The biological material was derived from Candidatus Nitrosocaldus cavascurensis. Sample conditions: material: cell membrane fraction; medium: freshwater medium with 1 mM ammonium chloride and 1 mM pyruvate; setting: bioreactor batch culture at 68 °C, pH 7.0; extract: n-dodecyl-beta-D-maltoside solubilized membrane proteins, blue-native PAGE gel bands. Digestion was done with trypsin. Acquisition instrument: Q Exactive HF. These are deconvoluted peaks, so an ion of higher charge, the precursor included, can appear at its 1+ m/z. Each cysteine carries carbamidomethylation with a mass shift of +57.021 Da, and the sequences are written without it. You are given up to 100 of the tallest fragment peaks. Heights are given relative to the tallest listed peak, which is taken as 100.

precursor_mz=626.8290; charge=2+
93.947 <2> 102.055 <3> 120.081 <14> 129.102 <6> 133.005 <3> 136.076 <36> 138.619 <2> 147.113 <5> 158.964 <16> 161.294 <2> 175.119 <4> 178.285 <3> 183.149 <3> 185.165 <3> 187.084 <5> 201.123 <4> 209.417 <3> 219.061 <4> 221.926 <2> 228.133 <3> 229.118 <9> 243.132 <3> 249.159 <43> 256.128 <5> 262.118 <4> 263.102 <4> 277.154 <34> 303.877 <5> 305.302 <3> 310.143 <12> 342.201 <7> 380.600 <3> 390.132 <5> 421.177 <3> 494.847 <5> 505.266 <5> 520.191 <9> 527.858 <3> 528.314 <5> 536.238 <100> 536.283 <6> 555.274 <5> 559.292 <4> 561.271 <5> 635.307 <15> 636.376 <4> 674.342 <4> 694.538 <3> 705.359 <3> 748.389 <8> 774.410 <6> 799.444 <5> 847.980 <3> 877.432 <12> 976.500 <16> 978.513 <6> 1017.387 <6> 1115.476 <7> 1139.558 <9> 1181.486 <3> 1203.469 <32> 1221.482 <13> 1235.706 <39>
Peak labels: 147.113 [y1+] | 310.143 [y2+] | 536.238 [y4+] | 635.307 [y5+] | 748.389 [y6+] | 877.432 [y7+] | 976.500 [y8+] | 1139.558 [y9+] | 277.154 [b2+] | 505.266 [b4+] | 129.102 [y1-H2O+] | 421.177 [y3-H2O+] | 249.159 [a2+] | 201.123 [internal VE-CO] | 229.118 [internal VE] | 243.132 [internal EL] | 342.201 [internal VEL] | 390.132 [internal PEM(diox)] | 102.055 [imm(E)] | 136.076 [imm(Y)]
ID: LYVELVPEM(diox)K - 90%
PTMs: dioxidation on M9; Molecular formula: C57H93N11O18S; Precursor mass error: +1.1 ppm; Explained intensity: 56%; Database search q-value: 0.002; Protein: Putative S-layer domain protein (NCAV_1577, A0A2K5ASX3); Residues: 45-54; Organism: Candidatus Nitrosocaldus; Measured neutral mass: 1251.643 Da